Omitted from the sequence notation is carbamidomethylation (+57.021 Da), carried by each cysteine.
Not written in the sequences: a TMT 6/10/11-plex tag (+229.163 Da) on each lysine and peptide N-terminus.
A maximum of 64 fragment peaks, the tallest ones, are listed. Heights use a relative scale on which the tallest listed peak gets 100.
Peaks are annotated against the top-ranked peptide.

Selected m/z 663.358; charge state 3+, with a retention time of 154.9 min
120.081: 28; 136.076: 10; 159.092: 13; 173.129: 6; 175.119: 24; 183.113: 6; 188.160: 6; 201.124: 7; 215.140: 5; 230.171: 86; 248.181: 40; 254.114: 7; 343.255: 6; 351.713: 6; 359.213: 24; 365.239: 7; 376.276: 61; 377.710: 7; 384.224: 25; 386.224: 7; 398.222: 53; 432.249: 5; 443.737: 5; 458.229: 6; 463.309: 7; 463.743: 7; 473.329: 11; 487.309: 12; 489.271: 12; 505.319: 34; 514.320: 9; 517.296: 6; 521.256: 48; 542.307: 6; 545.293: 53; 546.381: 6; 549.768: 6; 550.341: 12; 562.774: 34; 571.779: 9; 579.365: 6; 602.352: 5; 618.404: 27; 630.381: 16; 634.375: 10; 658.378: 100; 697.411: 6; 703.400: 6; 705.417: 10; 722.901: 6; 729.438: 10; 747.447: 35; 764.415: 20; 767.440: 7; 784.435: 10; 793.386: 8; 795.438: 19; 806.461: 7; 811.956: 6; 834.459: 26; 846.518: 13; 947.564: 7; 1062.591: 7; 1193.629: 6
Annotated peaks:
159.09,imm(W)
173.13,TV-CO internal
183.11,TV-H2O internal
201.12,TV internal
230.17,tag ion
359.21,b_1
376.28,y_1
398.22,b_4++
463.74,b_5++
487.31,y_2-H2O
505.32,y_2
517.30,a_2
521.26,b_6++
545.29,b_2
562.77,b_7-H2O++
571.78,b_7++
618.40,y_3
630.38,a_3
658.38,b_3
729.44,y_4-H2O
747.45,y_4
767.44,a_4
795.44,b_4
846.52,y_5
947.56,y_6
1062.59,y_7
1193.63,y_8
Candidates:
#1 EWLHMDTVELEK, 99%
PTMs: only the fixed ones; Molecular formula: C84[13C]8H144N18[15N]2O26S; Calculated mass: 1987.0490 Da; Protein: RNA polymerase II-associated protein 1 (RPAP1, Q9BWH6); Location: 325-336; Taxon: Homo sapiens; Precursor neutral mass: 1987.052 Da; Residues whose order the peaks leave open: none

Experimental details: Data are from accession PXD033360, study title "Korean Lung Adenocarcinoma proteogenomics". The origin of the sample is Homo sapiens. Sample details: material: lung tissue; clinical group: never-smoker lung adenocarcinoma without EGFR or ALK alteration; extract: tryptic peptides, high-pH reversed-phase fraction, global proteome; fraction: 13. Digest: trypsin. Peptides were fragmented with HCD and the spectra were recorded on Q Exactive.